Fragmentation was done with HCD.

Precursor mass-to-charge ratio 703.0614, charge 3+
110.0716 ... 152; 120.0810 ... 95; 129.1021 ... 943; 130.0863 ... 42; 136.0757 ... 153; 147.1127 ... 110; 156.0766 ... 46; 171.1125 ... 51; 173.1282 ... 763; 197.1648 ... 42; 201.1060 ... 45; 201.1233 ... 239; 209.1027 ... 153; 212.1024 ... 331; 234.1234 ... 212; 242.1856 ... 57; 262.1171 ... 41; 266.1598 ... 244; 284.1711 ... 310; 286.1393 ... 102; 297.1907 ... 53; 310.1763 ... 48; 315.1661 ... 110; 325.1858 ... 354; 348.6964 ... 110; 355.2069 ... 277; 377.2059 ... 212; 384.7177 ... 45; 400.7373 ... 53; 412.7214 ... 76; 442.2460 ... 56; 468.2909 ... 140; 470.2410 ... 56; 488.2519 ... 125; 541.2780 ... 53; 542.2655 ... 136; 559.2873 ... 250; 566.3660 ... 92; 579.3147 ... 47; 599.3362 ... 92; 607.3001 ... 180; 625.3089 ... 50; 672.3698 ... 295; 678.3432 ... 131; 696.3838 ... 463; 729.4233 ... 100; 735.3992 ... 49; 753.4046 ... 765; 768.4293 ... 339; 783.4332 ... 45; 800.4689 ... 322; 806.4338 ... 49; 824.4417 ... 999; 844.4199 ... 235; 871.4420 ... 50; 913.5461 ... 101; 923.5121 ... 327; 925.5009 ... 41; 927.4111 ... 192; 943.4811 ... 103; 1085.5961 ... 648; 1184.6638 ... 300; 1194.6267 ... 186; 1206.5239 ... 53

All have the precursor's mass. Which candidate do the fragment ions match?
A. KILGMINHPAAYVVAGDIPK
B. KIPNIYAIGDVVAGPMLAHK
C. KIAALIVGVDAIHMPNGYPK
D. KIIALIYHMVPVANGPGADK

KIPNIYAIGDVVAGPMLAHK, labeled B. b and y ions matched in the spectrum: 2 for A, 21 for B, 2 for C and 3 for D.

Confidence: near certain, 99%
Assignments: {"110.0716": "imm H", "129.1021": "y(1)-H2O", "130.0863": "y(1)-NH3", "136.0757": "imm Y", "147.1127": "y(1)", "171.1125": "IG internal", "209.1027": "AH internal", "212.1024": "PN internal", "242.1856": "b(2)", "266.1598": "y(2)-H2O", "284.1711": "y(2)", "286.1393": "IGD internal", "325.1858": "IPN internal", "348.6964": "y(6)^2", "355.2069": "y(3)", "377.2059": "y(7)^2", "400.7373": "b(7)^2", "412.7214": "y(8)^2", "468.2909": "y(4)", "488.2519": "PNIY internal", "559.2873": "PNIYA internal", "566.3660": "b(5)", "599.3362": "y(5)", "672.3698": "PNIYAI internal", "696.3838": "y(6)", "729.4233": "b(6)", "753.4046": "y(7)", "783.4332": "b(7)-NH3", "800.4689": "b(7)", "824.4417": "y(8)", "913.5461": "b(8)", "923.5121": "y(9)", "1085.5961": "b(10)", "1184.6638": "b(11)", "1194.6267": "y(12)"}